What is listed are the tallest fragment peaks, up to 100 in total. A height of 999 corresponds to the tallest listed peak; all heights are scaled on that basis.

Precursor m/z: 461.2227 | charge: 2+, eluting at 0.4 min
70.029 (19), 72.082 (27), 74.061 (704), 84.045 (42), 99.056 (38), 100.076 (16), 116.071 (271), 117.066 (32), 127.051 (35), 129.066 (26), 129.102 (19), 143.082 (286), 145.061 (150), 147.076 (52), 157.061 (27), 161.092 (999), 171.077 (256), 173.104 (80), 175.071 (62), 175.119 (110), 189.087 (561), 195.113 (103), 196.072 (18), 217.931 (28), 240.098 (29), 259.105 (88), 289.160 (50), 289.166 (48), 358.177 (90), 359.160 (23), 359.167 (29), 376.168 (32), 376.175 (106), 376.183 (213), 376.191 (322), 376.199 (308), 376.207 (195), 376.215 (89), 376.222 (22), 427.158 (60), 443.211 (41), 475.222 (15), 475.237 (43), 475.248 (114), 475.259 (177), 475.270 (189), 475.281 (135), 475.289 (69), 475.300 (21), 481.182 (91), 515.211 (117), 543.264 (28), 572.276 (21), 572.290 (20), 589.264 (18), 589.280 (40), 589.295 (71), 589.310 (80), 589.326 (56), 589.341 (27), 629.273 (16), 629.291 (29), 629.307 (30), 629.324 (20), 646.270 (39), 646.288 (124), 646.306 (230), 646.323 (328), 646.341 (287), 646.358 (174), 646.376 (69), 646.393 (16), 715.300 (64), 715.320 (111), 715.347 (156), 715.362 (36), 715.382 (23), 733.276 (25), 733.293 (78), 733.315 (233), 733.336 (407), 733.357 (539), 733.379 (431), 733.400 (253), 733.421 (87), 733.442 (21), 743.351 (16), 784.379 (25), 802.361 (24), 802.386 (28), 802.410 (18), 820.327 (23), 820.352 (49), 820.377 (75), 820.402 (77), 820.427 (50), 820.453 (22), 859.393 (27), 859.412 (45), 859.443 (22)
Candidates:
* TSSGNVSNR: firm, 99%
Modified residues: none; Monoisotopic mass: 920.4312 Da; Share of listed intensity explained: 44%; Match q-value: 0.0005; From protein: Transcription elongation factor A protein 1 (TCEA1, P23193); Protein positions: 108-116; Neutral mass: 920.431 Da; Residues whose order the peaks leave open: none
Identified fragments:
ion	m/z
y1	175.12
y2	289.16
y3	376.19
y4	475.26
y5	589.31
y6	646.32
y7	733.36
y8	820.40
b2	189.09
y3-H2O	358.18
y3-NH3	359.17
y5-NH3	572.28
y6-NH3	629.31
y7-H2O	715.35
y8-H2O	802.39
b2-H2O	171.08
a1	74.06
a2	161.09
internal SG-CO	117.07
internal SG-H2O	127.05
internal SG	145.06
internal SS-CO	147.08
internal SS-H2O	157.06
internal SS	175.07
internal SGN	259.11
immonium V	72.08

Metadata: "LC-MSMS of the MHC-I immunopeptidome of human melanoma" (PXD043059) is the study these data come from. Sampled organism(s): Homo sapiens. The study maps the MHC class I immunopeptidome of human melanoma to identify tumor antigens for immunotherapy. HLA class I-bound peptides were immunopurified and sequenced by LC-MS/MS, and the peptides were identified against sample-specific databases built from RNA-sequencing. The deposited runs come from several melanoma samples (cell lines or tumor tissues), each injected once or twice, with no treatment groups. Sample conditions: extract: MHC class I immunoprecipitated peptides. No protease digestion was performed before the peptides were measured. Recorded on orbitrap.